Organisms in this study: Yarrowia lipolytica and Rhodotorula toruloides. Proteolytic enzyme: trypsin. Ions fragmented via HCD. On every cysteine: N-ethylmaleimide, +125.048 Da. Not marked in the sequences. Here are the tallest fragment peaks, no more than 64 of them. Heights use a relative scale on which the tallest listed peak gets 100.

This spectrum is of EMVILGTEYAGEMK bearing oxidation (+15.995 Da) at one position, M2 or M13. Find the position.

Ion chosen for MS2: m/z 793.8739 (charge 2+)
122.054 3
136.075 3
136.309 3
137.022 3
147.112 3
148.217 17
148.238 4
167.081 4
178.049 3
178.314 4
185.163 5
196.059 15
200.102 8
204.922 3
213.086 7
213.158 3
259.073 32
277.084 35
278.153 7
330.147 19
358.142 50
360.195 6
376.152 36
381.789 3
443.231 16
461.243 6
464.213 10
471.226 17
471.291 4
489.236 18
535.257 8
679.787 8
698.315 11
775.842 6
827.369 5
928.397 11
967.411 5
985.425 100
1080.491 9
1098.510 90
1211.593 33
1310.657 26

The position is M2, as in EM[Oxidation]VILGTEYAGEMK. Looking at b3 at 376.152, y9 at 985.425 and y10 at 1098.510, the match is with M2, not with M13.

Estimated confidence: 0.99
Annotated peaks: y1 147.112 | y2 278.153 | y4 464.213 | y5 535.257 | y6 698.315 | y8 928.397 | y9 985.425 | y10 1098.510 | y11 1211.593 | y12 1310.657 | b2 277.084 | b3 376.152 | b4 489.236 | y9-H2O 967.411 | y10-H2O 1080.491 | b2-CH4SO 213.086 | b2-H2O 259.073 | b3-H2O 358.142 | b4-H2O 471.226 | a4 461.243 | int. VI-CO 185.163 | int. VI 213.158 | int. M[Oxidation]VI 360.195 | imm Y 136.075